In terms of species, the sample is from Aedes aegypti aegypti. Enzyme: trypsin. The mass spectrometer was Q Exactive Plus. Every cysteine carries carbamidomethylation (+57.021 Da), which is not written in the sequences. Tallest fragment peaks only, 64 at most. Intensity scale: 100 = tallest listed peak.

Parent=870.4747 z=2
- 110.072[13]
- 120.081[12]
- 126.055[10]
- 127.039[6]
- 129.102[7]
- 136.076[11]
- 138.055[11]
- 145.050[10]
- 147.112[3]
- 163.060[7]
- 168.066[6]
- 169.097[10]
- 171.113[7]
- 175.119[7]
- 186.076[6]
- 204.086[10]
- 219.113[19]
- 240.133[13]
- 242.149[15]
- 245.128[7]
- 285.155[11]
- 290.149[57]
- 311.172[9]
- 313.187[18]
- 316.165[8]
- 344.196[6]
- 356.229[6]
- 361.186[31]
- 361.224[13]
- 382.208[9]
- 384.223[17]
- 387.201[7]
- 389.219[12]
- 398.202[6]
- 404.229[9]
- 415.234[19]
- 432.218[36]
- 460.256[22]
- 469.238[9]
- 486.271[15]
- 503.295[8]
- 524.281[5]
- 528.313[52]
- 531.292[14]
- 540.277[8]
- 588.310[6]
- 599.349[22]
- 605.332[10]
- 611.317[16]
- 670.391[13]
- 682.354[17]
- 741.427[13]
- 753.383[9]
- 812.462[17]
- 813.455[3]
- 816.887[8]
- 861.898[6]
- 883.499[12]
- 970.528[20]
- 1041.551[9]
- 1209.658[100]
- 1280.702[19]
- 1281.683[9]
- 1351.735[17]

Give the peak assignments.
| m/z | ion |
|---|---|
| 147.112 | y1 |
| 528.313 | y6 |
| 599.349 | y7 |
| 670.391 | y8 |
| 741.427 | y9 |
| 812.462 | y10 |
| 883.499 | y11 |
| 970.528 | y12 |
| 1209.658 | y15 |
| 605.332 | y15++ |
| 1280.702 | y16 |
| 1351.735 | y17 |
| 219.113 | b2 |
| 290.149 | b3 |
| 389.219 | b4 |
| 460.256 | b5 |
| 531.292 | b6 |
| 129.102 | y1-H2O |
| 361.224 | a4 |
| 503.295 | a6 |
| 169.097 | int AP |
| 171.113 | int AV |
| 240.133 | int AAP |
| 242.149 | int AAV |
| 285.155 | int AAAA |
| 311.172 | int AAPA |
| 313.187 | int AAVA |
| 382.208 | int PAAAA |
| 398.202 | int PAASA |
| 469.238 | int PAASAA |
| 120.081 | immonium F |

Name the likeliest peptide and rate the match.
1. FAAVAAPAASAAAAAPAAAAK (confidence 0.99)

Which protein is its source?
60S acidic ribosomal protein P0 (AaeL_AAEL010821, Q0IED3), residues 275 to 295.

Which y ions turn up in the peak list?
y1, y6, y7, y8, y9, y10, y11, y12, y15, y16 and y17.

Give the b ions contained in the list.
b2, b3, b4, b5 and b6.

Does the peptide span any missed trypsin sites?
It has none.